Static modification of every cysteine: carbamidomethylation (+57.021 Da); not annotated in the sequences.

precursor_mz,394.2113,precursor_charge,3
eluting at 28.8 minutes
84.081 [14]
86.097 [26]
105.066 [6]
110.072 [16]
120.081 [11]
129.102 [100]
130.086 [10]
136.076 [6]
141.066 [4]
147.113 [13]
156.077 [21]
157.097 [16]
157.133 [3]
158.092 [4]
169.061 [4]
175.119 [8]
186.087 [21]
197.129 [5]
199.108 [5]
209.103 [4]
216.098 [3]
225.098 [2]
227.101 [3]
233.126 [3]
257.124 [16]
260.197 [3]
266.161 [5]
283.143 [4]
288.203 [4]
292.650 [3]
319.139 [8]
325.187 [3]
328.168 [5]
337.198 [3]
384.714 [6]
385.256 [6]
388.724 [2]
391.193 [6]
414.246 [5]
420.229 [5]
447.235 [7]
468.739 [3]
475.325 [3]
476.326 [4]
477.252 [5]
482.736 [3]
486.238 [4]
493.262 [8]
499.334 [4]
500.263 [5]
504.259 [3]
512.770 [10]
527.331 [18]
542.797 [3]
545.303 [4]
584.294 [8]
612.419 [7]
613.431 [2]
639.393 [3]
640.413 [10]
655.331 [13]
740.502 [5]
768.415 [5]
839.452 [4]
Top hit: GVANALAHKYH (confidence 99%)
Modifications: none
Molecular formula: C53H81N17O14
Calculated monoisotopic mass: 1179.6149 Da
Bond coverage: 9 of 10
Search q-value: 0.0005
Measured neutral mass: 1179.612 Da
Stretches of unproven order: G1-V2
Assignments: 84.08 [immonium K-17] | 86.10 [immonium L/I] | 110.07 [immonium H] | 129.10 [a2] | 136.08 [immonium Y] | 156.08 [y1] | 157.10 [b2] | 158.09 [int. AN-28] | 186.09 [int. AN] | 209.10 [int. AH] | 257.12 [int. ANA] | 266.16 [int. HK] | 292.65 [y4^2] | 319.14 [y2] | 328.17 [y5^2] | 337.20 [int. AHK] | 384.71 [y6^2] | 420.23 [y7^2] | 447.24 [y3] | 468.74 [y8-17^2] | 477.25 [y8^2] | 500.26 [int. AHKY] | 504.26 [y9-17^2] | 512.77 [y9^2] | 584.29 [y4] | 655.33 [y5] | 768.42 [y6] | 839.45 [y7]

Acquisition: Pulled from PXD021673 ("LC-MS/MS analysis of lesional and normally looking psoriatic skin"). Sampled organism(s): Homo sapiens. Experimental condition: material: healthy skin; clinical group: healthy volunteer. Digested with trypsin. Spectra were recorded on Q Exactive using HCD fragmentation.